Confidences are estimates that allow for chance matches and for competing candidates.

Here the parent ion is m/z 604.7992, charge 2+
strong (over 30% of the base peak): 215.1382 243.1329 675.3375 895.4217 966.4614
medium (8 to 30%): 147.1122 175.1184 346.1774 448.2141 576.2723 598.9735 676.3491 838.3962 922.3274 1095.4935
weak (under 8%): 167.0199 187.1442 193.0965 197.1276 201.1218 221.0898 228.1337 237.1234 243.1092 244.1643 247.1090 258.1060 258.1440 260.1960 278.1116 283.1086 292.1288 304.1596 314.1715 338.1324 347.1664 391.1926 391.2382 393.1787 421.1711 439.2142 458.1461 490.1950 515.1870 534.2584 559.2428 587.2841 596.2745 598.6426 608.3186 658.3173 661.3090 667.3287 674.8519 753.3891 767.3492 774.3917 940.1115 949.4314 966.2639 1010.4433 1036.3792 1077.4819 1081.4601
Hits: {"IEAGYVQTGDR": "99%"}
PTMs: none | Cleavages seen: 9 of 10 | Taxon: Rattus norvegicus | Precursor neutral mass: 1207.584 Da | Residues whose order the peaks leave open: G9-D10
Annotated peaks:
mz,ion
175.1184,y1
347.1664,y3
448.2141,y4
576.2723,y5
675.3375,y6
838.3962,y7
895.4217,y8
966.4614,y9
1095.4935,y10
243.1329,b2
314.1715,b3
534.2584,b5
559.2428,y5-NH3
658.3173,y6-NH3
439.2142,y8-H2O(2+)
949.4314,y9-NH3
1077.4819,y10-H2O
215.1382,a2
193.0965,int GY-CO
221.0898,int GY
228.1337,int VQ
258.1060,int EAG
292.1288,int AGY
421.1711,int EAGY

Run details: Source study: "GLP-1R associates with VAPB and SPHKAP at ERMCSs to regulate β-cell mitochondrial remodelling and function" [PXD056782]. The origin of the sample is Rattus norvegicus. Recorded for this sample: material: beta cell line (insulinoma cells); extract: anti-FLAG co-immunoprecipitate, on-bead tryptic digest. enzyme=trypsin. Acquisition details: instrument Q Exactive, fragmentation HCD.